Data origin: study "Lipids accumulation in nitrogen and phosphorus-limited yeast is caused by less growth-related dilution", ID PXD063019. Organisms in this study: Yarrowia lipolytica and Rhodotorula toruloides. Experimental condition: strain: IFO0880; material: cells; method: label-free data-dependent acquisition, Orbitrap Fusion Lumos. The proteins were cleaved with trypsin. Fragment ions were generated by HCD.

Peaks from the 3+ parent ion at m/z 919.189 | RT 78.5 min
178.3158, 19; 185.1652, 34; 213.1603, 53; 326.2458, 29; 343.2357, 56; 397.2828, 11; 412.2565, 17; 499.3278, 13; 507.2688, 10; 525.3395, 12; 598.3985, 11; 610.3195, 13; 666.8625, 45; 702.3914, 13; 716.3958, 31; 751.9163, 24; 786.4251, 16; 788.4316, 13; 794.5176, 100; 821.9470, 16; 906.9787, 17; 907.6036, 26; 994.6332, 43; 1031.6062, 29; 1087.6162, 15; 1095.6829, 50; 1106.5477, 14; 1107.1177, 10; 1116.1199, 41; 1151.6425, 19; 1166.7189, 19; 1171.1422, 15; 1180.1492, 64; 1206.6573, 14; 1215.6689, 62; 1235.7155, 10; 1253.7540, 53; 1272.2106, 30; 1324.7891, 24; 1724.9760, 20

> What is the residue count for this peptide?
30 residues.

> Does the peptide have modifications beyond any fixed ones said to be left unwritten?
The answer is yes: oxidation on M15.

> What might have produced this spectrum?
VIIAGAGGAAHLPGM(+15.99)VASATSLPVVGVPVK (99%)

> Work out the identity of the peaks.
185.1652 -> a2 | 213.1603 -> b2 | 326.2458 -> b3 | 343.2357 -> y3 | 397.2828 -> b4 | 499.3278 -> y5 | 525.3395 -> b6 | 598.3985 -> y6 | 666.8625 -> b15++ | 716.3958 -> b16++ | 751.9163 -> b17++ | 786.4251 -> b18-H2O++ | 794.5176 -> y8 | 821.9470 -> b19-H2O++ | 907.6036 -> y9 | 994.6332 -> y10 | 1031.6062 -> b12 | 1087.6162 -> y23++ | 1095.6829 -> y11 | 1107.1177 -> y24-H2O++ | 1116.1199 -> y24++ | 1151.6425 -> y25++ | 1166.7189 -> y12 | 1171.1422 -> y26-H2O++ | 1180.1492 -> y26++ | 1206.6573 -> y27-H2O++ | 1215.6689 -> y27++ | 1253.7540 -> y13 | 1272.2106 -> y28++ | 1324.7891 -> y14 | 1724.9760 -> y18